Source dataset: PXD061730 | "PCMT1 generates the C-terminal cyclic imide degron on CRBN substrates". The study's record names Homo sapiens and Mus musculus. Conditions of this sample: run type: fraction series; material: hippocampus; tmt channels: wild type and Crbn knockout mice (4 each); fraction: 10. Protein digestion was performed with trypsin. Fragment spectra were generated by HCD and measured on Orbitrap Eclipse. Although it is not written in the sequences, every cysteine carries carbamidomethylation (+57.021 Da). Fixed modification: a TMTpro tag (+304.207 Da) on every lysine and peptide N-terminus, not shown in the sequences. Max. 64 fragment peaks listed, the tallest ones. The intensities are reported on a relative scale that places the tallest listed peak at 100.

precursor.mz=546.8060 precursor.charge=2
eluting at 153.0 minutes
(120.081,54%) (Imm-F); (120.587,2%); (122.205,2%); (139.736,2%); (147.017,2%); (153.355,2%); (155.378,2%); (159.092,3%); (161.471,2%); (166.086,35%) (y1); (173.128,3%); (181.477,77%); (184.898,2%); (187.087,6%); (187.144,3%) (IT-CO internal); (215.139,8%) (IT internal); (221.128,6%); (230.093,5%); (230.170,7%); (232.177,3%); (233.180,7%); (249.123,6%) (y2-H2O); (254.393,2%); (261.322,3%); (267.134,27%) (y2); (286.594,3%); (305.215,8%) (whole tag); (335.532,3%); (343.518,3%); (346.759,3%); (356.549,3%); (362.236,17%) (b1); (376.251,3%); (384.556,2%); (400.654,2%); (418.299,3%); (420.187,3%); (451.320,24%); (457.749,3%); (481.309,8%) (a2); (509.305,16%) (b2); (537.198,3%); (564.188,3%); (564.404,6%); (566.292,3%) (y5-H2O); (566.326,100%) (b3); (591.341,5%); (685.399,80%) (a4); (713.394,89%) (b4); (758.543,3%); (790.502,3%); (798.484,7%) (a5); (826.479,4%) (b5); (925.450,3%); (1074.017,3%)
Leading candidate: GFGFITF 98%
Calculated mass: 1091.5976 Da; Precursor error: -0.2 ppm; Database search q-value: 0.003; Specificity: one end was not made by the enzyme; Order not fixed by the main ion series: none